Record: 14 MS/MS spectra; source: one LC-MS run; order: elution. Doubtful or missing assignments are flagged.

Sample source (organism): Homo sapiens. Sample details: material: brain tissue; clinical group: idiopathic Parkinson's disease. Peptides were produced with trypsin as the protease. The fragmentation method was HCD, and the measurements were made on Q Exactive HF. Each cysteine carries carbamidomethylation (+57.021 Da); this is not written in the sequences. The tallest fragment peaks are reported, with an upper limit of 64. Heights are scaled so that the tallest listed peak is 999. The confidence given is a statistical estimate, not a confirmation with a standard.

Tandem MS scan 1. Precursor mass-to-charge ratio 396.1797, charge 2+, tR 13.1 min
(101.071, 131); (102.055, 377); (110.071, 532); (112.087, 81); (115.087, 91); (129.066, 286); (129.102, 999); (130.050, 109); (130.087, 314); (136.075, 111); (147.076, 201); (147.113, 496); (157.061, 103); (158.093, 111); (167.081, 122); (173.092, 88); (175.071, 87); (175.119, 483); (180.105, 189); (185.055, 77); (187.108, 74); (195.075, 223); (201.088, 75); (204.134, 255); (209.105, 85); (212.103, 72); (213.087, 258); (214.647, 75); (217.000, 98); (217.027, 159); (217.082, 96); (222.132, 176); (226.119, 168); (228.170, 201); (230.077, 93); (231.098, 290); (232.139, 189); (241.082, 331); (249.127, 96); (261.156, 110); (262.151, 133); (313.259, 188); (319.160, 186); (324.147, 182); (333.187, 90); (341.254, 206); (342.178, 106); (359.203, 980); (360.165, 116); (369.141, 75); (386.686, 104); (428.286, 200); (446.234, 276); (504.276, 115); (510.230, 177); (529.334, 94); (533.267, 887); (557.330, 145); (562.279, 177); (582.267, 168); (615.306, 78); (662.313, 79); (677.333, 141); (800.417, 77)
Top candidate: EESSPSR
ID confidence: firm
Fragment matches: {"y3": 359.203, "y5": 533.267, "y1": 175.119, "a1": 102.055, "b2-H2O": 241.082, "a2": 231.098, "y4": 446.234, "y2": 262.151, "y1-NH3": 158.093, "y3-NH3": 342.178, "immonium R-NH3": 112.087, "y6": 662.313}

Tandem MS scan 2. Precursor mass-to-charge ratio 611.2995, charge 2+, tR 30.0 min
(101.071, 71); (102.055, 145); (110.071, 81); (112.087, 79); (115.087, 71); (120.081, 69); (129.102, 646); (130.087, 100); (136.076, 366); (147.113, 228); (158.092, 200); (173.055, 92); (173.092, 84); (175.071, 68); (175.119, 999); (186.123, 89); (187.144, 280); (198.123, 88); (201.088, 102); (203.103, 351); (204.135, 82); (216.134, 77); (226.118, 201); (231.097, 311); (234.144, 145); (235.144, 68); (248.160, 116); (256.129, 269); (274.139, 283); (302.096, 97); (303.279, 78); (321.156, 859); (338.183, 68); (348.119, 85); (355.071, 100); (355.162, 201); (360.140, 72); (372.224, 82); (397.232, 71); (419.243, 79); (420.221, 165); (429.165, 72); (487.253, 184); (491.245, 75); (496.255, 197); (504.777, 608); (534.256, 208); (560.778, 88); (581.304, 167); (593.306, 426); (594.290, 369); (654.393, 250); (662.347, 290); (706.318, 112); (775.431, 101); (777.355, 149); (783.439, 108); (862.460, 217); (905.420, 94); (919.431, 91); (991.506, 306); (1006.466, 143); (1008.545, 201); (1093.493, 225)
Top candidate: KSTQAGDDLMR
ID confidence: firm
Fragment matches: {"y1": 175.119, "y10": 1093.493, "y1-NH3": 158.092, "y7": 777.355, "y9": 1006.466, "y6": 706.318, "y8": 905.420, "b2-H2O": 198.123, "y3": 419.243, "immonium R-NH3": 112.087, "b2": 216.134, "immonium Q": 101.071}
Apparently also in the isolation window: TLPQEPGKPQK (2+), giving y1 147.113, y3 372.224, y6 654.393, y7 783.439, y9 1008.545

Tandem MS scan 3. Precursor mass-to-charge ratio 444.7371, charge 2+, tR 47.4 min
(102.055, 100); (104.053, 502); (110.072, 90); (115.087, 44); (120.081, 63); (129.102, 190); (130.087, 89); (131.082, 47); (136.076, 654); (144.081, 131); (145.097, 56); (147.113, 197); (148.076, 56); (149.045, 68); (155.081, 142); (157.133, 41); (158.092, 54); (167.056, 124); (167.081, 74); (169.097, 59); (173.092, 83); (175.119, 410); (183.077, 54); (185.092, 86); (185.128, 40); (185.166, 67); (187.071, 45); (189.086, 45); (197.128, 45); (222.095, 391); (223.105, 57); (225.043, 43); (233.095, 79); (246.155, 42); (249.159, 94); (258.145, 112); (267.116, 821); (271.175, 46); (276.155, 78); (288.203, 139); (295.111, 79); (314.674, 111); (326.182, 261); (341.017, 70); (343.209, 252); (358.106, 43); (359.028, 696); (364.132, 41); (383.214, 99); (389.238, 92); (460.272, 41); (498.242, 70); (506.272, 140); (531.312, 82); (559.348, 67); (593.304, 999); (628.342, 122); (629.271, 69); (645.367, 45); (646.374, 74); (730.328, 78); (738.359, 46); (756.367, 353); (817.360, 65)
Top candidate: EAEGLLEK
ID confidence: fair
Other possibilities: EDLAALEK, speculative
Fragment matches (top candidate): {"y1": 147.113, "y1-H2O": 129.102, "y2-H2O": 258.145, "a1": 102.055, "y3": 389.238, "y1-NH3": 130.087, "a2": 173.092, "y2": 276.155, "y5": 559.348, "b2-H2O": 183.077, "y5-H2O++": 271.175}
Apparently also in the isolation window: MYSYPAR (2+), giving y1 175.119, y2 246.155, b2 295.111, y3 343.209, y4 506.272, y5 593.304, y6 756.367

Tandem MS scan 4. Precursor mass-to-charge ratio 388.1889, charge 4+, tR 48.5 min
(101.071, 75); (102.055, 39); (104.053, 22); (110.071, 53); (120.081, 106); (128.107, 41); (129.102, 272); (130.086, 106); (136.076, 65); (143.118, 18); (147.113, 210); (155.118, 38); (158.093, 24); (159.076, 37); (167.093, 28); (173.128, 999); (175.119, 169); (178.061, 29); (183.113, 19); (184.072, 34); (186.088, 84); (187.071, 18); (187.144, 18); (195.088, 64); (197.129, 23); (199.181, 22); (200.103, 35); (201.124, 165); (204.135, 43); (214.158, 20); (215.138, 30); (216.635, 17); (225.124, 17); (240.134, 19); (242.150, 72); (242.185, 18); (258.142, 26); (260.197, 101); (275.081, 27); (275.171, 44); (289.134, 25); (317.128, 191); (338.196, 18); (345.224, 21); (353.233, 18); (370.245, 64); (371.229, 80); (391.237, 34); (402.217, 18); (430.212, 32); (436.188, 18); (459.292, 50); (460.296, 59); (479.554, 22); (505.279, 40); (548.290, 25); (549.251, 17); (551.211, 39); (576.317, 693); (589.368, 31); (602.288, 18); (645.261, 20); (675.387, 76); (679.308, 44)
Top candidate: LGHYTDAIKDCEK
ID confidence: good
Fragment matches: {"y1-H2O": 129.102, "y1": 147.113, "y1-NH3": 130.086, "immonium Y": 136.076, "immonium H": 110.071, "y5": 679.308, "immonium E": 102.055, "y4": 551.211, "y2-H2O": 258.142, "y12+++": 479.554, "y3": 436.188, "a2": 143.118}
Apparently also in the isolation window: TVANMIK (2+), giving b2 201.124, y2 260.197, y3 391.237, y4 505.279, y5 576.317, y6 675.387

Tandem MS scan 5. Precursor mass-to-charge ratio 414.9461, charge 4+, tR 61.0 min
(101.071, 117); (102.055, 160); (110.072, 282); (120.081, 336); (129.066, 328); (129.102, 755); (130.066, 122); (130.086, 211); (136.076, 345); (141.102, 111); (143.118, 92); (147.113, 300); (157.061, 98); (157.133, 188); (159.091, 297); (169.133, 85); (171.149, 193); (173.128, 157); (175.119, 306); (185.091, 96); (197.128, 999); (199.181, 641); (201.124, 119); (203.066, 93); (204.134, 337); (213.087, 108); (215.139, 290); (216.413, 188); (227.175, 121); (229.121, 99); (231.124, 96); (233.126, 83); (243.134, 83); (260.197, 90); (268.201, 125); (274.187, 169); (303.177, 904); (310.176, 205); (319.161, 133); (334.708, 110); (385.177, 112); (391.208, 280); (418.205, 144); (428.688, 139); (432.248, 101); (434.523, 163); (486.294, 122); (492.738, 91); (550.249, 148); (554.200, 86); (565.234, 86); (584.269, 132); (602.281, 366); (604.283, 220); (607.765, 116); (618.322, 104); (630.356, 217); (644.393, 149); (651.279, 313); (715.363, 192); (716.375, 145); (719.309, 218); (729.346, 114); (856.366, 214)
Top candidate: EILSDDKHDWDQR
ID confidence: firm
Fragment matches: {"y2": 303.177, "y10++": 651.279, "y1": 175.119, "immonium W": 159.091, "a2": 215.139, "immonium H": 110.072, "y4": 604.283, "y5": 719.309, "y6": 856.366, "y10+++": 434.523, "a1": 102.055, "y8++": 550.249, "y3": 418.205, "y6++": 428.688, "immonium Q": 101.071, "y9++": 607.765, "y7++": 492.738, "int HDWD": 554.200, "b2": 243.134}

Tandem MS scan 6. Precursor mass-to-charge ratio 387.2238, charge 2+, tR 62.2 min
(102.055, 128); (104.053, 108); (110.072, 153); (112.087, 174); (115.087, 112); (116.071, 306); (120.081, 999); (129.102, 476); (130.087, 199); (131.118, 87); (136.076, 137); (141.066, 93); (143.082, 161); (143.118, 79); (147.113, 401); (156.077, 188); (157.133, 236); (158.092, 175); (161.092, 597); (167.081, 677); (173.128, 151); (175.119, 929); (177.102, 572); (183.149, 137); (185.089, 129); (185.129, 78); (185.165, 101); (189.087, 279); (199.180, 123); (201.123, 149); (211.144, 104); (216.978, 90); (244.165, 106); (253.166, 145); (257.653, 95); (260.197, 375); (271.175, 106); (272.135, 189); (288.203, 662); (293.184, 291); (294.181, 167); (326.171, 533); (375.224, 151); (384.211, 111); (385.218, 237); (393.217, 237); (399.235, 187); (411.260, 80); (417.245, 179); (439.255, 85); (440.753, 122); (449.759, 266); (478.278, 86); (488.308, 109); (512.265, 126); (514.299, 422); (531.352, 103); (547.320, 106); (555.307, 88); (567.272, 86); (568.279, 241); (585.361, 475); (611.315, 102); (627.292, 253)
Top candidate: TSPLDLK
ID confidence: firm
Fragment matches: {"a2": 161.092, "y1-H2O": 129.102, "y5": 585.361, "y1": 147.113, "y2": 260.197, "y5++": 293.184, "b2": 189.087, "y1-NH3": 130.087, "y3": 375.224, "y4": 488.308}

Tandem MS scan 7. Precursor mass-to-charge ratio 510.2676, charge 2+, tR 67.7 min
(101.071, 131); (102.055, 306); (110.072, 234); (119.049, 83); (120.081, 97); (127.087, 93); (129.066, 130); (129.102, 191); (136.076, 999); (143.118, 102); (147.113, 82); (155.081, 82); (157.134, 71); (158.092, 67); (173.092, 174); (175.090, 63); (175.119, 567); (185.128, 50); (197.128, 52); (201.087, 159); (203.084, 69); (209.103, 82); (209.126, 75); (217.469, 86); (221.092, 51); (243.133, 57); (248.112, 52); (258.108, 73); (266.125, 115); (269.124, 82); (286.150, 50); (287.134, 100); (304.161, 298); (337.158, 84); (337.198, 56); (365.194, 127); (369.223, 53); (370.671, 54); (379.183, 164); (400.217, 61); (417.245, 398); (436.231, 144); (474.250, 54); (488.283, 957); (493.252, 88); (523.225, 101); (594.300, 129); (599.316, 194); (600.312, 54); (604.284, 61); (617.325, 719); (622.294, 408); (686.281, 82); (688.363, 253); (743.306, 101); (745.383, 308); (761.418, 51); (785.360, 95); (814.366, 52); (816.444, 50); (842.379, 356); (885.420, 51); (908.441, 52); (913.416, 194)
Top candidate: TVAMSNLQR
ID confidence: tentative
Other possibilities: ESWKALER at M+1, speculative
Fragment matches (top candidate): {"y5": 617.325, "y1": 175.119, "y5-H2O": 599.316, "immonium Q": 101.071, "y1-NH3": 158.092, "b6": 604.284, "y5-NH3": 600.312, "y2-NH3": 286.150}

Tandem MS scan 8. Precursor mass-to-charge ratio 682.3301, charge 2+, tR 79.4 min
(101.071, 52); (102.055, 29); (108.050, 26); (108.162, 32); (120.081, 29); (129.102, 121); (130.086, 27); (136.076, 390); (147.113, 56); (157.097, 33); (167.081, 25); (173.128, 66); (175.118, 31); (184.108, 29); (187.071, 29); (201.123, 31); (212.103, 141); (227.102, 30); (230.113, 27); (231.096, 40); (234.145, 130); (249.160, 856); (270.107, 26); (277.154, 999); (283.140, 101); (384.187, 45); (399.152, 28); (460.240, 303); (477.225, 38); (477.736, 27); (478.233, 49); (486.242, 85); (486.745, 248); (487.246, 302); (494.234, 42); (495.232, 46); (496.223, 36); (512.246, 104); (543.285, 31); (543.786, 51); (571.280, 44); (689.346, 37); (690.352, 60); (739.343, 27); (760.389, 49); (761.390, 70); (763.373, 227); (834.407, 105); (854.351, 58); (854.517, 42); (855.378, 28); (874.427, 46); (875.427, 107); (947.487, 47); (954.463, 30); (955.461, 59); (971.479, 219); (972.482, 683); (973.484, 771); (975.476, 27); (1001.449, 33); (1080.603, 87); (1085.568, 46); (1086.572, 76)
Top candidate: GETELAPSFEQR
ID confidence: good
Fragment matches: {"y6": 763.373, "y7": 834.407, "immonium Q": 101.071, "y8": 947.487, "y1": 175.118, "b2": 187.071, "immonium E": 102.055, "immonium F": 120.081, "b4-H2O": 399.152, "b3-H2O": 270.107}
Apparently also in the isolation window: YLIPNATQPESK (2+), giving y1 147.113, y2 234.145, b2 277.154, y4 460.240, y6 689.346, y8 874.427, y9 971.479

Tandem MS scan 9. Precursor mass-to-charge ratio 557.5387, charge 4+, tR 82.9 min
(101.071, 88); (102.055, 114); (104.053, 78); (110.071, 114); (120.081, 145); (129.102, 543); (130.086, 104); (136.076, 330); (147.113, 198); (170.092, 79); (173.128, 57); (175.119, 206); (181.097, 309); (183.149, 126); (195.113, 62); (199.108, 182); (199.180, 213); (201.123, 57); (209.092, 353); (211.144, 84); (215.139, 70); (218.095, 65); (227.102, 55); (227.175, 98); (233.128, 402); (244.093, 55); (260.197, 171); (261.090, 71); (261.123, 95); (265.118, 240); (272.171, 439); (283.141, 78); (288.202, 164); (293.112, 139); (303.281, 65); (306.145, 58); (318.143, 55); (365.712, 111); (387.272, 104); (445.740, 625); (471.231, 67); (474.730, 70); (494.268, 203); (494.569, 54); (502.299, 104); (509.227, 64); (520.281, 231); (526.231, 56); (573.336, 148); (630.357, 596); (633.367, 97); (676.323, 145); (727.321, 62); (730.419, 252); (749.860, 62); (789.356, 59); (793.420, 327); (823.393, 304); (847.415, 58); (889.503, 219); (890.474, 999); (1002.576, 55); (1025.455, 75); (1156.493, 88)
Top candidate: KVTEESDKHTVQDPLMELK
ID confidence: good
Fragment matches: {"y1-H2O": 129.102, "y6": 730.419, "y4": 520.281, "y1": 147.113, "y2": 260.197, "immonium E": 102.055, "immonium H": 110.071, "y6++": 365.712, "y1-NH3": 130.086, "y5": 633.367, "immonium Q": 101.071, "b2-NH3": 211.144, "immonium M": 104.053, "b7": 789.356}

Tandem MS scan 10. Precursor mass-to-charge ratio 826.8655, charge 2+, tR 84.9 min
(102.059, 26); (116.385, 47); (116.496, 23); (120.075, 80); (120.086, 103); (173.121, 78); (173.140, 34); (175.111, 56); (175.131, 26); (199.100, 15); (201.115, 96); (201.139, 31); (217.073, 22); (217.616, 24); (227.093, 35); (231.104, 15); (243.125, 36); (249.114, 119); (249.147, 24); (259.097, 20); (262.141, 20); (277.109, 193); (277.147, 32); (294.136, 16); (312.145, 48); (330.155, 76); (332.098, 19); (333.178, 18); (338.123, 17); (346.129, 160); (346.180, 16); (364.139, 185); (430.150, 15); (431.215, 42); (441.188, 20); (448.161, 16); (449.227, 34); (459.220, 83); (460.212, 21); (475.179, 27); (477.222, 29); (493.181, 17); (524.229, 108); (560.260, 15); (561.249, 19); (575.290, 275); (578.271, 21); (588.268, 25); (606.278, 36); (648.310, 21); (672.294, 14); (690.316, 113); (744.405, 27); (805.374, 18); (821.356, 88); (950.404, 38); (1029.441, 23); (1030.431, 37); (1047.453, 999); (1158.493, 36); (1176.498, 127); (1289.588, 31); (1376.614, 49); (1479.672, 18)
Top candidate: DFTSSRMVVHESEE
ID confidence: tentative
Fragment matches: {"y3": 364.139, "y3-H2O": 346.129, "b12": 1376.614, "b11": 1289.588, "y2-H2O": 259.097, "y4": 493.181}

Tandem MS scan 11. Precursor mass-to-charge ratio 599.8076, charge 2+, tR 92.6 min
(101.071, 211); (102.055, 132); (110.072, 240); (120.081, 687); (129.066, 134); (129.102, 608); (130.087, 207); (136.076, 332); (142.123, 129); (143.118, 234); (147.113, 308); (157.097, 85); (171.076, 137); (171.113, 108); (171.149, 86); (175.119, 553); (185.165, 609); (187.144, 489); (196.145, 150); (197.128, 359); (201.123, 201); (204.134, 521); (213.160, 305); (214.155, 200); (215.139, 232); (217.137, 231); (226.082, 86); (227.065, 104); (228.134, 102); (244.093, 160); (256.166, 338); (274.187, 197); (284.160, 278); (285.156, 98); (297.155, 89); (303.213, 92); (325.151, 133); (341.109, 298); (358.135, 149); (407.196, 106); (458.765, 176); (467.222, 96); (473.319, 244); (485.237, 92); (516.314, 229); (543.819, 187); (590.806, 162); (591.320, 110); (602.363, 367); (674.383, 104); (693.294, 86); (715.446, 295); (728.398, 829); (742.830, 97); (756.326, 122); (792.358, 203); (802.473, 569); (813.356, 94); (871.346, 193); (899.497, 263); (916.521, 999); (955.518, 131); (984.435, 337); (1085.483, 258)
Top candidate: QDNLPDIEVR
ID confidence: firm
Fragment matches: {"y6": 728.398, "y1": 175.119, "b3-NH3": 341.109, "y4": 516.314, "a1": 101.071, "y2": 274.187, "precursor-H2O++": 590.806, "b2": 244.093, "b3": 358.135, "immonium E": 102.055, "y8": 955.518, "b2-NH3": 227.065, "b2-H2O": 226.082}

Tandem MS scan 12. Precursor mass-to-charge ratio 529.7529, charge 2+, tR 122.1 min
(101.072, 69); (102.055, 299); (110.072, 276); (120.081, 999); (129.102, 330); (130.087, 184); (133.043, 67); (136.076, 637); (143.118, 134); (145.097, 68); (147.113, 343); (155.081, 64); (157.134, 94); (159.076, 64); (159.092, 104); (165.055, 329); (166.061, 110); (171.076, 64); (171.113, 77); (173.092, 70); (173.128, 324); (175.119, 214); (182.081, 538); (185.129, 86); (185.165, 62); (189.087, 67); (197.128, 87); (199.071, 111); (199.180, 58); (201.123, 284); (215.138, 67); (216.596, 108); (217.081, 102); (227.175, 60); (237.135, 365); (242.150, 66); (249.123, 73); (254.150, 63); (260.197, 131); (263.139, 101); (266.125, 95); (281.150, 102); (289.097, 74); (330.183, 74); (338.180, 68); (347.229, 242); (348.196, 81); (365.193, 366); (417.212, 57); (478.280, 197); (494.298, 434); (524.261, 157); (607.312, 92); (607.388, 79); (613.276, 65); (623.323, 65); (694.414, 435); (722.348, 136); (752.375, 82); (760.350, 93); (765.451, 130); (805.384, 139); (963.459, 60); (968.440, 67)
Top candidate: SFLQEFCK
ID confidence: good
Fragment matches: {"immonium F": 120.081, "y1": 147.113, "y1-H2O": 129.102, "immonium E": 102.055, "y1-NH3": 130.087, "b6": 752.375, "b3": 348.196, "b3-H2O": 330.183, "immonium Q": 101.072, "immonium C(cam)": 133.043}
Apparently also in the isolation window: VHQLEDTASIFSLK (3+), giving b2 237.135, y2 260.197, y3 347.229, b3 365.193, b4 478.280, y4 494.298, y6 694.414, b6 722.348, y7 765.451

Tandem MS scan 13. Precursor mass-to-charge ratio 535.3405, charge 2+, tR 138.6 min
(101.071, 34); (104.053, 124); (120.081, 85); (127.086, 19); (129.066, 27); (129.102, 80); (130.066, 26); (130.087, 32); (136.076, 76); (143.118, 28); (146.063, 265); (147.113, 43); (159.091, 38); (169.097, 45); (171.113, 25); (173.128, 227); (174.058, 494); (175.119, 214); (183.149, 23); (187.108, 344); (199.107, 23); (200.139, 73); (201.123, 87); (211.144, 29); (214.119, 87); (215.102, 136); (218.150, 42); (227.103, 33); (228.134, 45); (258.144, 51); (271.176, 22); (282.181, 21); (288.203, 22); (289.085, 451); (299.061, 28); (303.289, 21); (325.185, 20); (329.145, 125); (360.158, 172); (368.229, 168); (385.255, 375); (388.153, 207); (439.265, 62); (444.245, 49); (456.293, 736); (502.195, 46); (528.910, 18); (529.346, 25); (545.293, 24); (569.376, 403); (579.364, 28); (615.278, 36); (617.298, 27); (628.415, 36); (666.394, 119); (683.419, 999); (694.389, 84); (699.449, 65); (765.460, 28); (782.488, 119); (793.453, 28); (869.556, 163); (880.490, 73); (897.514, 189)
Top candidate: TVGLAVLQLR
ID confidence: good
Fragment matches: {"a2": 173.128, "y1": 175.119, "y8": 869.556, "b2": 201.123, "y6": 699.449, "b3": 258.144, "y5": 628.415, "immonium Q": 101.071, "y4": 529.346, "y2-NH3": 271.176, "y2": 288.203}

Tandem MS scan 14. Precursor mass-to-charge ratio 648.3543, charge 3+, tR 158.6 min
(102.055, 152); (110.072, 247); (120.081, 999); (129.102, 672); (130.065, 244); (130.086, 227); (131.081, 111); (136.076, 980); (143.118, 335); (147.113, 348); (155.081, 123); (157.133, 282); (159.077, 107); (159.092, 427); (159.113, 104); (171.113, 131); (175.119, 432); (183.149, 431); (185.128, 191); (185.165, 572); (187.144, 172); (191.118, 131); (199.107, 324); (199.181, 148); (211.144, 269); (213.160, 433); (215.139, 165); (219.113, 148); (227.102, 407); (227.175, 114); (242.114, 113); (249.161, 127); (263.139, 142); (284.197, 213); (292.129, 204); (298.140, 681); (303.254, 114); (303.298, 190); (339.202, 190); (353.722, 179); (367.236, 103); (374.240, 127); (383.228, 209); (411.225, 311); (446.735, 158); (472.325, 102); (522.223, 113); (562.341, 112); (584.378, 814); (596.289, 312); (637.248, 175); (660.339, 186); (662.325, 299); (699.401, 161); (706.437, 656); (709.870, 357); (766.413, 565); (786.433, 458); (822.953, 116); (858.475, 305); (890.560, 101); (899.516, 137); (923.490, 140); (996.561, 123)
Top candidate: VLAFTSVGDGPLSDPIQVK
ID confidence: firm
Fragment matches: {"immonium F": 120.081, "y5": 584.378, "y1-H2O": 129.102, "a2": 185.165, "y7": 786.433, "b2": 213.160, "y1": 147.113, "y1-NH3": 130.086, "b3": 284.197, "int PIQ": 339.202, "y6": 699.401, "y8": 899.516, "y3": 374.240, "y9": 996.561}